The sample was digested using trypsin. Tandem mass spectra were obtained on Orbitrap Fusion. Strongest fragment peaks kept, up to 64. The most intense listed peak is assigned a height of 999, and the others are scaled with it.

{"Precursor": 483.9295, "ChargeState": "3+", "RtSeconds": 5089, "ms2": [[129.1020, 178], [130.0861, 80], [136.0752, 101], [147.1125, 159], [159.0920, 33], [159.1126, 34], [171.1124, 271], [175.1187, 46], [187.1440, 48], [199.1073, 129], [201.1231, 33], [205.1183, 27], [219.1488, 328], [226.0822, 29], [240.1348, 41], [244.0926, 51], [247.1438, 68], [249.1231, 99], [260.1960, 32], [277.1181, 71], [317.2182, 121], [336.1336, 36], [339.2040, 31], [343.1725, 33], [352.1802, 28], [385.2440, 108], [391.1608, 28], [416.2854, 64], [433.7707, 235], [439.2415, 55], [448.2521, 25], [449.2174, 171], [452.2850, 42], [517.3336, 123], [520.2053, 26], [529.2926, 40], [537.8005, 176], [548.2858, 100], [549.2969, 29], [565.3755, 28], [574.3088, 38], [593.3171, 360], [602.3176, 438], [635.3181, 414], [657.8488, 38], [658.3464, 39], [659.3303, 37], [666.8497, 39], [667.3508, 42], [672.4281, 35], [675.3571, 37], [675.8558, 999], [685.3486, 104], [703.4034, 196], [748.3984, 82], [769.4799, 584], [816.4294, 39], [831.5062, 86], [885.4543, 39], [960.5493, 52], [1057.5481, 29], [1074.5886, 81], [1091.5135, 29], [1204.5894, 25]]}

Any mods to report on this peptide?
No reportable modification.

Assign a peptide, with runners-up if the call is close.
1. VFENEKWTVGIK	very high

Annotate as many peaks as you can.
129.10	y1-H2O
130.09	y1-NH3
147.11	y1
159.09	imm(W)
159.11	y3++
171.11	int(GI)
201.12	int(TV)
219.15	a2
226.08	int(EN-H2O)
244.09	int(EN)
247.14	b2
249.12	int(FE-CO)
260.20	y2
277.12	int(FE)
317.22	y3
391.16	int(FEN)
416.29	y4
517.33	y5
520.21	int(FENE)
537.80	y9++
593.32	y10-H2O++
602.32	y10++
666.85	y11-H2O++
667.35	y11-H2O++ iso1
675.86	y11++
831.51	y7
960.55	y8
1074.59	y9